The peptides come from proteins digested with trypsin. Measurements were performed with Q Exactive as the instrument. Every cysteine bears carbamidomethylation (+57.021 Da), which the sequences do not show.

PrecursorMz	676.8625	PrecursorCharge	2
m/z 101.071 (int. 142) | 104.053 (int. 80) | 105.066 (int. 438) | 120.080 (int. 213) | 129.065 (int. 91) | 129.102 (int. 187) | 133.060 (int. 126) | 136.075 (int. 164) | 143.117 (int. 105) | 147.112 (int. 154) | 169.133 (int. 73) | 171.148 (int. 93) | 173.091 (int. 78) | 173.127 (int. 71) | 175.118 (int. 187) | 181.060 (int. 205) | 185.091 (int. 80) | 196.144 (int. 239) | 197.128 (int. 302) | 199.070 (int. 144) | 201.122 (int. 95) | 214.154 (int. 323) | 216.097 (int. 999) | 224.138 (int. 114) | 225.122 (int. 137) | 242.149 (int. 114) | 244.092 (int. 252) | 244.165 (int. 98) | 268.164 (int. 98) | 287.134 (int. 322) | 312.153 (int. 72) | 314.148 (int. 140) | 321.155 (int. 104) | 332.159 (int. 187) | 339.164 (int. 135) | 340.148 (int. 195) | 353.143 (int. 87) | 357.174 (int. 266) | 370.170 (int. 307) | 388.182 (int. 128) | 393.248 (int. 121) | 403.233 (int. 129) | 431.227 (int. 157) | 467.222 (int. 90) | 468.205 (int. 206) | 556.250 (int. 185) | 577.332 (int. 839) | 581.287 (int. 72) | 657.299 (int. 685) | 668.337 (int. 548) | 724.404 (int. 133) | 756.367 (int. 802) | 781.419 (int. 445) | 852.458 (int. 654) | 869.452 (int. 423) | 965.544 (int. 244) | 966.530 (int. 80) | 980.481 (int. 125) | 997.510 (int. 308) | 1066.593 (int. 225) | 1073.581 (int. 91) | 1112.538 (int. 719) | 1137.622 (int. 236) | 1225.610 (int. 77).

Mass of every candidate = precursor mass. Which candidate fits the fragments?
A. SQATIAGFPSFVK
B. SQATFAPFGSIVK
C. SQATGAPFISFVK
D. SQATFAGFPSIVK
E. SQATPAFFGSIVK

SQATIAGFPSFVK, option A.

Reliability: 0.99
Ions assigned:
b2: 216.097
y5: 577.332
y8: 852.458
y7: 781.419
b3: 287.134
b4-H2O: 370.170
y9: 965.544
y11: 1137.622
y10: 1066.593
imm(F): 120.080
int. FPS: 332.159
y1-H2O: 129.102
int. PSFV: 431.227
y1: 147.112
b2-NH3: 199.070
imm(Q): 101.071
int. FPS-H2O: 314.148
y6: 724.404
b4: 388.182
y3: 393.248
int. IAG: 242.149